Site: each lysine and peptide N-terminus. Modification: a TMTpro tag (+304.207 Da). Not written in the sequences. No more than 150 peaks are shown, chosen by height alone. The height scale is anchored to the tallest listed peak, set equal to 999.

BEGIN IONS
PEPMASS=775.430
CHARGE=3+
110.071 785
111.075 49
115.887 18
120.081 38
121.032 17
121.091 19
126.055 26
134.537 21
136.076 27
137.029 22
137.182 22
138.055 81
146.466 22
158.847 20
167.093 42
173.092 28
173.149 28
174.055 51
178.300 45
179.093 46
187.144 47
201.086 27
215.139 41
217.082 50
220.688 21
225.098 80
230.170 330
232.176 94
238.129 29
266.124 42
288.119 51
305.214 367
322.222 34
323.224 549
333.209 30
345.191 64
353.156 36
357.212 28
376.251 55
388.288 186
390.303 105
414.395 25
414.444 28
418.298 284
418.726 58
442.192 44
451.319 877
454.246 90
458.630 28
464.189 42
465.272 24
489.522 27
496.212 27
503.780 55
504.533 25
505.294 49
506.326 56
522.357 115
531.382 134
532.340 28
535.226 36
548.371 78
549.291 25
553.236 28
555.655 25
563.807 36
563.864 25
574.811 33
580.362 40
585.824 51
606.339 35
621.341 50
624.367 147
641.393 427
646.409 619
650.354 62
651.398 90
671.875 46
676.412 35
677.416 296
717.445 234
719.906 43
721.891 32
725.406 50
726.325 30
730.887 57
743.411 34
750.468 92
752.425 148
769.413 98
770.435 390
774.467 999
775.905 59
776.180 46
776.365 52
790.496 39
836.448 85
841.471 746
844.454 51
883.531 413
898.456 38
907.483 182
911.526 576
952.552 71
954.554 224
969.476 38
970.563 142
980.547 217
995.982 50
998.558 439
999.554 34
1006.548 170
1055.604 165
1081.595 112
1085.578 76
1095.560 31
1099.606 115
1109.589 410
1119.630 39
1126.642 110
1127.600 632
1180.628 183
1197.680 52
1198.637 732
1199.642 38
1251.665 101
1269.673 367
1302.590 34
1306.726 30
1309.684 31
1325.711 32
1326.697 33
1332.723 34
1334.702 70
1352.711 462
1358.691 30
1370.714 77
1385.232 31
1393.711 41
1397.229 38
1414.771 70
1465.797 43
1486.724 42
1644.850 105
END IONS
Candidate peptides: {"LIDAGHSEAATIAEW[Trp->Kynurenin]K": 0.90}
Intensity explained: 62%; Cleavages seen: 14 of 15; Source protein: Spectrin beta chain, erythrocytic (Sptb, P15508); Measured neutral mass: 2323.268 Da; Order taken from the database: G5-H6
Peak annotations: 110.07 imm(H) | 111.08 imm(H) isotope | 173.09 int. AT | 187.14 int. TI-CO | 201.09 int. EA | 215.14 int. TI | 217.08 int. SE | 225.10 int. HS | 266.12 int. AGH | 288.12 int. SEA | 305.21 intact tag | 353.16 int. AGHS | 357.21 int. AATI | 390.30 a1 | 418.30 b1 | 451.32 y1 | 531.38 b2 | 624.37 y2-NH3 | 641.39 y2 | 646.41 b3 | 717.45 b4 | 752.43 y3-H2O | 770.44 y3 | 841.47 y4 | 883.53 a6 | 911.53 b6 | 954.55 y5 | 970.56 a7 | 980.55 b7-H2O | 998.56 b7 | 999.55 b7 isotope | 1055.60 y6 | 1099.61 a8 | 1109.59 b8-H2O | 1126.64 y7 | 1127.60 b8 | 1180.63 b9-H2O | 1197.68 y8 | 1198.64 b9 | 1199.64 b9 isotope | 1251.67 b10-H2O | 1269.67 b10 | 1309.68 y9-NH3 | 1352.71 b11-H2O | 1370.71 b11 | 1465.80 b12-H2O

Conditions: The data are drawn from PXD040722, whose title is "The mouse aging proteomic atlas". Sample organism: Mus musculus. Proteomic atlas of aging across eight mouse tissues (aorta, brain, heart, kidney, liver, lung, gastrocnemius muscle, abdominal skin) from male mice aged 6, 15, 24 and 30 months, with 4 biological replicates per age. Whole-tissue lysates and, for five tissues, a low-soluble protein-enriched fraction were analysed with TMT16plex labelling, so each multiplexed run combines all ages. Sample conditions: strain: C57BL/6J; genotype: wild type; mixed in run: ages 6, 15, 24 and 30 months. enzyme=trypsin. Source instrument: Orbitrap Fusion Lumos.